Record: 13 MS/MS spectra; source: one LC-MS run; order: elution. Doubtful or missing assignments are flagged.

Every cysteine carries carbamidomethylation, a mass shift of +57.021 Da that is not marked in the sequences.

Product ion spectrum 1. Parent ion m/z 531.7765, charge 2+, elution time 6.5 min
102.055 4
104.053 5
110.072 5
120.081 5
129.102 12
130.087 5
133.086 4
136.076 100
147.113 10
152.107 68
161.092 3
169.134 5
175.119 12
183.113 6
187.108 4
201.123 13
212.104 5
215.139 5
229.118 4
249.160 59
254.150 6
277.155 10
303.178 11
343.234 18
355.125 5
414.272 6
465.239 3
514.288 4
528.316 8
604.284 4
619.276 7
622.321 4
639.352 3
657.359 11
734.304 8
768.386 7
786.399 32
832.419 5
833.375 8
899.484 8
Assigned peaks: 136.076 Imm-Y; 249.160 a2+; 786.399 y6+; 343.234 y2+; 129.102 y1-H2O+; 657.359 y5+; 277.155 b2+; 147.113 y1+; 899.484 y7+; 528.316 y4+; 768.386 y6-H2O+; 414.272 y3+; 130.087 y1-NH3+; 102.055 Imm-E; 639.352 y5-H2O+
Interpretation: YLEENAK(cr)K (0.99)
Monoisotopic mass: 1061.5393 Da
Order not shown by the fragments: none

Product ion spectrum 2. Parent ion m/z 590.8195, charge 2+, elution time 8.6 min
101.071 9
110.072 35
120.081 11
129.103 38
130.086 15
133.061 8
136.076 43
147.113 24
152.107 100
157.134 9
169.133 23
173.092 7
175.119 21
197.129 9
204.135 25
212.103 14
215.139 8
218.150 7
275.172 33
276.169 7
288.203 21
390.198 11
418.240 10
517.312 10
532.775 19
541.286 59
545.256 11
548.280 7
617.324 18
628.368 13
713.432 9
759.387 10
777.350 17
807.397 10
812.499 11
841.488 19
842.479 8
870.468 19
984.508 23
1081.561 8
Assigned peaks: 541.286 y10++; 129.103 y1-H2O+; 275.172 y3+; 204.135 y2+; 147.113 y1+; 984.508 y9+; 169.133 a2+; 870.468 y8+; 532.775 y10-NH3++; 617.324 y6+; 130.086 y1-NH3+; 390.198 y4+; 197.129 b2+; 1081.561 y10+
Interpretation: VPNGK(cr)NLDAGK (0.99)
Monoisotopic mass: 1179.6248 Da
Order not shown by the fragments: G4-K5, N6-L7

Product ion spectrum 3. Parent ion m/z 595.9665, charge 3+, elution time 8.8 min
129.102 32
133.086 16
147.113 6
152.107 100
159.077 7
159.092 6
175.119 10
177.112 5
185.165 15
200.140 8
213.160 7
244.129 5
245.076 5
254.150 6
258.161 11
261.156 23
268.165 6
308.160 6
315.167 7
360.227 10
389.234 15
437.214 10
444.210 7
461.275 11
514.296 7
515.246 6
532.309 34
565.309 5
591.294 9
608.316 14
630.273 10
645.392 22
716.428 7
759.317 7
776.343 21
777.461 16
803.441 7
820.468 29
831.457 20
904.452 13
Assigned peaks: 532.309 y5+; 129.102 y1-H2O+; 261.156 y2+; 645.392 y6+; 831.457 y8+; 461.275 y4+; 630.273 b6+; 360.227 y3+; 200.140 b2+; 315.167 b3+; 759.317 b7+; 514.296 y9++; 444.210 b4+; 716.428 y7+; 515.246 b5+; 147.113 y1+; 244.129 y2-NH3+
Interpretation: AKDEADEK(cr)DAIATVNK (0.99)
Monoisotopic mass: 1784.8792 Da
Order not shown by the fragments: A1-K2

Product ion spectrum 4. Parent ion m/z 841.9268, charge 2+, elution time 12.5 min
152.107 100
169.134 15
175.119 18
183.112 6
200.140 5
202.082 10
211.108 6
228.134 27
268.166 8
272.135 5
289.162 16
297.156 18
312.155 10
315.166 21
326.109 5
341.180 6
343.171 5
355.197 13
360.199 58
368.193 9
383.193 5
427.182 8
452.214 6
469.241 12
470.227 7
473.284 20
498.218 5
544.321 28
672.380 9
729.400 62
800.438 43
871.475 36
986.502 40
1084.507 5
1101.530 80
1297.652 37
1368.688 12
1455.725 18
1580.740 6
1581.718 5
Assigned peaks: 1101.530 y11+; 729.400 y7+; 360.199 y3+; 800.438 y8+; 986.502 y10+; 1297.652 y12+; 871.475 y9+; 544.321 y5+; 228.134 b2+; 315.166 b3+; 473.284 y4+; 297.156 b3-H2O+; 175.119 y1+; 1455.725 y14+; 289.162 y2+; 355.197 SAK(cr) internal; 1368.688 y13+; 469.241 NSAK(cr) internal; 202.082 NS internal; 312.155 K(cr)D internal; 672.380 y6+; 368.193 b4-H2O+; 268.166 AK(cr) internal; 427.182 K(cr)DD internal; 470.227 SAK(cr)D internal; 211.108 b2-NH3+; 272.135 y2-NH3+; 498.218 AK(cr)DD internal; 383.193 AK(cr)D internal; 1084.507 y11-NH3+; 200.140 a2+; 343.171 y3-NH3+
Interpretation: INSAK(cr)DDAAGQAIANR (0.99)
Monoisotopic mass: 1681.8384 Da
Order not shown by the fragments: I1-N2

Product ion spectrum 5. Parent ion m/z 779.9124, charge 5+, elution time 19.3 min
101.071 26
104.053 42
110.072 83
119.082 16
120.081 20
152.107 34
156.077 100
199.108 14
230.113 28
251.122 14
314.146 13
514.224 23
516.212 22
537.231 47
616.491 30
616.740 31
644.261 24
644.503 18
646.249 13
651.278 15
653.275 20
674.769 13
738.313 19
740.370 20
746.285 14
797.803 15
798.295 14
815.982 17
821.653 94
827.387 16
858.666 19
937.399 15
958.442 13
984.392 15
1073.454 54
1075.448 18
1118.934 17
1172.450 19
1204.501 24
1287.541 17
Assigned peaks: 156.077 y1+; 821.653 y23+++; 110.072 Imm-H; 1073.454 b9+; 537.231 b9++; 104.053 Imm-M; 230.113 TQ internal; 101.071 Imm-Q; 644.261 b11-H2O++; 1204.501 b10+; 514.224 y5+; 653.275 b11++; 120.081 Imm-F; 1172.450 y11+; 738.313 y7+; 1287.541 b11-H2O+; 1118.934 y21++; 827.387 b7+; 984.392 y9+; 651.278 y6+; 251.122 a2+; 746.285 y21+++; 314.146 y3+; 958.442 b8+
Interpretation: FMAHGK(cr)SMDMTQPEGEHSAHEGMEGMDMSHAESAH (0.90)
Monoisotopic mass: 3894.5259 Da
Order not shown by the fragments: F1-S7, P13-E14, G15-E24, G25-M26, D27-M28, A31-E32, S33-A34

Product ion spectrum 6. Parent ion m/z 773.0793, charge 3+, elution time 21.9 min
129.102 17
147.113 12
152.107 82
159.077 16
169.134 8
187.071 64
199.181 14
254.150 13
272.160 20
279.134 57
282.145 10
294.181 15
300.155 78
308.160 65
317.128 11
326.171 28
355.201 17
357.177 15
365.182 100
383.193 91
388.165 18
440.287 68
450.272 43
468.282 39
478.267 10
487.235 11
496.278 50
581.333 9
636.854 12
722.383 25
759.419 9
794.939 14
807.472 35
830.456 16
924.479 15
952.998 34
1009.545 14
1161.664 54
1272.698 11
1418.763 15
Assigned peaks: 300.155 b3+; 440.287 y3+; 187.071 b2+; 1161.664 y10+; 468.282 y8++; 807.472 y7+; 952.998 y18++; 272.160 a3+; 129.102 y1-H2O+; 159.077 a2+; 830.456 y15++; 1418.763 y12+; 924.479 y17++; 294.181 PK(cr) internal; 357.177 VEQ internal; 1009.545 y19++; 794.939 y14++; 147.113 y1+; 636.854 y11-NH3++; 317.128 GGMA internal; 1272.698 y11-NH3+; 282.145 b3-H2O+; 759.419 y13++; 581.333 y10++
Interpretation: GEILGGMAAVEQPEKPAAQPK(cr)K (0.99)
Monoisotopic mass: 2316.2148 Da
Order not shown by the fragments: G1-E2, G6-M7, E11-Q12, P13-E14, P16-Q19, P20-K21

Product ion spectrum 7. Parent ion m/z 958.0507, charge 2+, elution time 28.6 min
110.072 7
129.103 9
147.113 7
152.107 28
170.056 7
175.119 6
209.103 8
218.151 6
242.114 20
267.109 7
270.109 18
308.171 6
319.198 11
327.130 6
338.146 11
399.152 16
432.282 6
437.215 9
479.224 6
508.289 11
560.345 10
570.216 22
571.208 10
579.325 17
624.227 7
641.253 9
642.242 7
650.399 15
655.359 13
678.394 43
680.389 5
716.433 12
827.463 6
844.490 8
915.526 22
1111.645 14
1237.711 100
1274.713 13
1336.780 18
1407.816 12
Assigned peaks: 1237.711 y12+; 678.394 b6+; 1336.780 y13+; 579.325 b5+; 650.399 a6+; 1407.816 y14+; 338.146 EHA internal; 508.289 b4+; 437.215 EHAV internal; 110.072 Imm-H; 308.171 HAV internal; 175.119 y1+
Interpretation: KLEHAVPMAK(cr)ALVAGGVR (0.60)

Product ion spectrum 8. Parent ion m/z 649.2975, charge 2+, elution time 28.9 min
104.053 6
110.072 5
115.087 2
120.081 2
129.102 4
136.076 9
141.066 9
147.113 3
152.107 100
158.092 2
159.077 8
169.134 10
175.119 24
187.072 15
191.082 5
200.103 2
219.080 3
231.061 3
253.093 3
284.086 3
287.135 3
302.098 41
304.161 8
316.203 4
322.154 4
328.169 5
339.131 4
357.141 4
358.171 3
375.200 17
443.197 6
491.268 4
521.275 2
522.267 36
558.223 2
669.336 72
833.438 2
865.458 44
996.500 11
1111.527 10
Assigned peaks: 669.336 y5+; 865.458 y6+; 302.098 b3+; 522.267 y4+; 175.119 y1+; 375.200 y3+; 187.072 b2+; 996.500 y7+; 1111.527 y8+; 304.161 y2+; 159.077 a2+; 104.053 Imm-M; 443.197 DMK(cr) internal; 328.169 MK(cr) internal; 491.268 K(cr)FF internal; 358.171 y3-NH3+; 231.061 DD internal; 287.135 y2-NH3+; 284.086 b3-H2O+; 120.081 Imm-F; 558.223 DDMK(cr) internal; 158.092 y1-NH3+
Interpretation: ADDMK(cr)FFAER (0.99)
Monoisotopic mass: 1296.5809 Da
Order not shown by the fragments: A1-D2

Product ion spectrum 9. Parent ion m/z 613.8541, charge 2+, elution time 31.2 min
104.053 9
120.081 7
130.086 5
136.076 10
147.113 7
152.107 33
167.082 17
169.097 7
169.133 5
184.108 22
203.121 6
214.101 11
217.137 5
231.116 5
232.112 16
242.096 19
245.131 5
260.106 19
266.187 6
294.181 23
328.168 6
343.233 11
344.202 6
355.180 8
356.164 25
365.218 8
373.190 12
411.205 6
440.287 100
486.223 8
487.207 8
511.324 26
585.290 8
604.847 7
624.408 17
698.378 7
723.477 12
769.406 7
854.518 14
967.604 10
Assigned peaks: 440.287 y3+; 511.324 y4+; 356.164 b3-NH3+; 294.181 PK(cr) internal; 242.096 b2-H2O+; 260.106 b2+; 624.408 y5+; 232.112 a2+; 854.518 y7+; 723.477 y6+; 373.190 b3+; 343.233 y2+; 967.604 y8+; 104.053 Imm-M; 486.223 b4-H2O+; 365.218 APK(cr) internal; 585.290 b5-H2O+; 355.180 b3-H2O+; 487.207 b4-NH3+; 769.406 b7-H2O+; 604.847 prec-H2O++; 147.113 y1+; 698.378 b6-H2O+; 169.097 AP internal; 266.187 PK(cr)-CO internal; 203.121 MV-CO internal; 344.202 IMV internal; 245.131 MI internal; 231.116 MV internal; 217.137 MI-CO internal; 130.086 y1-NH3+
Interpretation: QMIMVLAPK(cr)K (0.98)
Monoisotopic mass: 1225.6927 Da
Order not shown by the fragments: Q1-M2

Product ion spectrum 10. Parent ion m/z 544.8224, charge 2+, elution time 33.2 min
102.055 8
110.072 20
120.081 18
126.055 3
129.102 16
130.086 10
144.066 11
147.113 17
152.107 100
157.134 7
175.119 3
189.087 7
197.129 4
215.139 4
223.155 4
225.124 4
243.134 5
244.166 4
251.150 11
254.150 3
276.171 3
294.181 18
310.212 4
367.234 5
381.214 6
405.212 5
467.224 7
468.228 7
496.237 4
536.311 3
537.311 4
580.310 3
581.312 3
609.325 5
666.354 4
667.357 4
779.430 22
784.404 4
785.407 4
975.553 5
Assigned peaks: 779.430 y7+; 294.181 y2+; 120.081 Imm-F; 147.113 y1+; 129.102 y1-H2O+; 130.086 y1-NH3+; 381.214 y3+; 367.234 b3+; 975.553 y8+; 609.325 y5+; 310.212 b2+; 496.237 y4+; 276.171 y2-H2O+; 536.311 prec-NH3++
Interpretation: LK(cr)GILDSFK (0.99)
Monoisotopic mass: 1087.6277 Da
Order not shown by the fragments: none

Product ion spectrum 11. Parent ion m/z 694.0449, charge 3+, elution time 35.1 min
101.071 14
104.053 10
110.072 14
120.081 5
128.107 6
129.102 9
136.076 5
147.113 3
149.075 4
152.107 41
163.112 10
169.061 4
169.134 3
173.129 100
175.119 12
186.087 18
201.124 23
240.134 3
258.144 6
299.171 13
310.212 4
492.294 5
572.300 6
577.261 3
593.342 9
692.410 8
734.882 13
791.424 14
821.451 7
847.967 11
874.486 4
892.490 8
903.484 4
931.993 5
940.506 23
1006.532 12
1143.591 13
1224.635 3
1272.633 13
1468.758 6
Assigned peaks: 173.129 a2+; 940.506 y16++; 201.124 b2+; 186.087 GQ internal; 791.424 y13++; 101.071 Imm-Q; 110.072 Imm-H; 1143.591 y10+; 734.882 y12++; 299.171 GQL internal; 1272.633 y11+; 1006.532 y9+; 175.119 y1+; 847.967 y14++; 593.342 y5+; 892.490 y8+; 692.410 y6+; 821.451 y7+; 258.144 b3+; 572.300 y10++; 1468.758 y12+; 120.081 Imm-F; 931.993 y16-NH3++; 492.294 y4+; 874.486 y8-H2O+; 903.484 y15-NH3++; 310.212 LK(cr) internal; 240.134 b3-H2O+
Interpretation: TVGQLLK(cr)EHNAEVTGFIR (0.99)
Monoisotopic mass: 2079.1113 Da
Order not shown by the fragments: T1-V2, G15-I17

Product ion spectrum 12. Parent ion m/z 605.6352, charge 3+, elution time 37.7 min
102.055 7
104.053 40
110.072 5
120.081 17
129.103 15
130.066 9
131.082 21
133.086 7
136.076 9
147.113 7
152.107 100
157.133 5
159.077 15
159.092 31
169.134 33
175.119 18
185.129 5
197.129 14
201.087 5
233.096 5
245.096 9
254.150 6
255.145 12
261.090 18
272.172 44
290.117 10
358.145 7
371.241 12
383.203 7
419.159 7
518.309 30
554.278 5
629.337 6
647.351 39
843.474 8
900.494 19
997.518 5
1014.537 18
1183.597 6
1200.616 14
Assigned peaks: 272.172 y2+; 104.053 Imm-M; 647.351 y5+; 169.134 PV-CO internal; 159.092 Imm-W; 518.309 y4+; 131.082 a2+; 900.494 y7+; 175.119 y1+; 261.090 ME internal; 1014.537 y8+; 120.081 Imm-F; 159.077 b2+; 1200.616 y9+; 197.129 PV internal; 371.241 y3+; 255.145 y2-NH3+; 290.117 b3+; 843.474 y6+; 419.159 b4+; 358.145 MEP internal; 102.055 Imm-E; 629.337 y5-H2O+; 1183.597 y9-NH3+; 254.150 GK(cr) internal; 233.096 ME-CO internal; 997.518 y8-NH3+
Interpretation: SAMEPVWNGK(cr)EFVPR (0.99)
Monoisotopic mass: 1813.8821 Da
Order not shown by the fragments: S1-A2, P5-V6

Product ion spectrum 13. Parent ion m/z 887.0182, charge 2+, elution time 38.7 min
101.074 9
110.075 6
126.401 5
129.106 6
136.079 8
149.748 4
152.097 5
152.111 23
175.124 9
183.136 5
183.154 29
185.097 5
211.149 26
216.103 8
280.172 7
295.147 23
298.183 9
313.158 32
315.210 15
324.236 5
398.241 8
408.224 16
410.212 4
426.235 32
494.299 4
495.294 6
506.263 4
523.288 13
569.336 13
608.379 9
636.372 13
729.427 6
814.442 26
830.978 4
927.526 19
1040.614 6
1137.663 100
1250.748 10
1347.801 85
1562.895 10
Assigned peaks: 1137.663 y10+; 1347.801 y12+; 426.235 b4+; 814.442 y7+; 927.526 y8+; 408.224 b4-H2O+; 569.336 y10++; 636.372 b6+; 523.288 b5+; 1562.895 y14+; 1250.748 y11+; 608.379 a6+; 398.241 a4+; 729.427 y13-H2O++; 495.294 a5+; 1040.614 y9+; 506.263 b5-NH3+
Interpretation: LPSQPLPIIGSGK(cr)IER (0.90)
Monoisotopic mass: 1772.0196 Da
Order not shown by the fragments: L1-P2, S3-Q4, G10-R16

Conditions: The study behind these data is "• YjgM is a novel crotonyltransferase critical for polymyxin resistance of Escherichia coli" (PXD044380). organism=Escherichia coli. Whole-cell protein digested with trypsin; crotonyl-lysine peptides enriched with anti-crotonyl resin; nanoLC on a 15 cm C18 column with a 40 min gradient; NSI Q Exactive Plus MS/MS. The sample: material: whole-cell protein; genotype: wild type; extract: crotonyl-lysine peptide enrichment. Protease: trypsin. The fragmentation method was HCD.